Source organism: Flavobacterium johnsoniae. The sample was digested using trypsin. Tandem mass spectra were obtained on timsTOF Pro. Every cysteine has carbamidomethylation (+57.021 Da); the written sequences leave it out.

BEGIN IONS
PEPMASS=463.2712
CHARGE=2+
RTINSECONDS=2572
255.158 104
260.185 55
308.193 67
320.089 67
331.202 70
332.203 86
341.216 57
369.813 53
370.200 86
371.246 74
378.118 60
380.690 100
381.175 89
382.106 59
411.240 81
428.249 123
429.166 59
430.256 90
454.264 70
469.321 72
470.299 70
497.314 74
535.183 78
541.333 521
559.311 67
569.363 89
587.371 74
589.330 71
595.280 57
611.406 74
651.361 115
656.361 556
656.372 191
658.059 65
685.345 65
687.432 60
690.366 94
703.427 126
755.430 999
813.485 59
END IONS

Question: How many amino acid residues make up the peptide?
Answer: Residues: 9.

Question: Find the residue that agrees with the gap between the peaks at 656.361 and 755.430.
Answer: Spacing 99.069 -> valine (V), residue mass 99.068.

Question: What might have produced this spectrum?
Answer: AVVDLPSPK, probability 99%

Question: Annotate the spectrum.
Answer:
428.25  y4
541.33  y5
656.36  y6
755.43  y7
454.26  precursor-H2O^2

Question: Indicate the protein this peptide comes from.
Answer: NADH:ubiquinone reductase (non-electrogenic) (BKM63_18055, A0A1J7CM88), residues 357 to 365.

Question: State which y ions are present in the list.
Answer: y4, y5, y6 and y7.

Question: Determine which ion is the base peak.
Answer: m/z 755.430, ion y7, the last 7 residues (VDLPSPK), charge 1+.

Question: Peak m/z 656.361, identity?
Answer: At m/z 656.361 the ion is y6, which denotes the last 6 residues (DLPSPK), charge 1+.